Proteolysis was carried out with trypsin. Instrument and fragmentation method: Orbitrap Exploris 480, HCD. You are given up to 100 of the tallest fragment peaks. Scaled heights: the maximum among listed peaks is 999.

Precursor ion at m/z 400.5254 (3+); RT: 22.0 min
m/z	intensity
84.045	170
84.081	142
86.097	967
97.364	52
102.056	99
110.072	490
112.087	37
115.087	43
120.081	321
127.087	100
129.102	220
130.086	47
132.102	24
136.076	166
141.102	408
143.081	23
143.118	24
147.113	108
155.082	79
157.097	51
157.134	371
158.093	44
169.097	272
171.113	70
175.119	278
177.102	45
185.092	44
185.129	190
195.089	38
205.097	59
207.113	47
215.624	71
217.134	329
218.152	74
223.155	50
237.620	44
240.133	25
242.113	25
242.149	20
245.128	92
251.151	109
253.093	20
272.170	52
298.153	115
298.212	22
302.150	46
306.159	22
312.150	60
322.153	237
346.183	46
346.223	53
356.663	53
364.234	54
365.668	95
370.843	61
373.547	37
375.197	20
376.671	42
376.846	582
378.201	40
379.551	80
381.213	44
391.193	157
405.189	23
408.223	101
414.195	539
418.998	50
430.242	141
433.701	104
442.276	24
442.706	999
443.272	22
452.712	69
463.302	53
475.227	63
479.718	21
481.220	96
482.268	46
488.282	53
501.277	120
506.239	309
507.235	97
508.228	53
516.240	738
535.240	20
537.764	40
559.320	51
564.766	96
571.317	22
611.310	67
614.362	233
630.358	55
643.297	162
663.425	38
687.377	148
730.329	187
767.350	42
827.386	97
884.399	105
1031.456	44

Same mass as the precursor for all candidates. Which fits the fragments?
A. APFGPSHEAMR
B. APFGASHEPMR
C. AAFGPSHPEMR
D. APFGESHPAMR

A

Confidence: 0.99
Fragment matches: immonium E-18 = 84.045 | immonium E = 102.056 | immonium H = 110.072 | immonium R-17 = 112.087 | immonium F = 120.081 | internal GP-28 = 127.087 | a_2 = 141.102 | internal GP = 155.082 | internal PS-28 = 157.097 | y_1-17 = 158.093 | b_2 = 169.097 | y_1 = 175.119 | internal FG-28 = 177.102 | internal PS = 185.092 | internal FG = 205.097 | internal PF-28 = 217.134 | internal GPS = 242.113 | internal PF = 245.128 | b_3-18 = 298.153 | internal PFG = 302.150 | y_2 = 306.159 | y_5^2 = 322.153 | y_6-18^2 = 356.663 | y_6^2 = 365.668 | y_10^3 = 376.846 | y_7-18^2 = 405.189 | y_7^2 = 414.195 | y_8-18^2 = 433.701 | y_8^2 = 442.706 | y_4 = 506.239 | y_9-18^2 = 507.235 | y_9^2 = 516.240 | y_10^2 = 564.766 | y_5 = 643.297 | y_6 = 730.329 | y_7 = 827.386 | y_8 = 884.399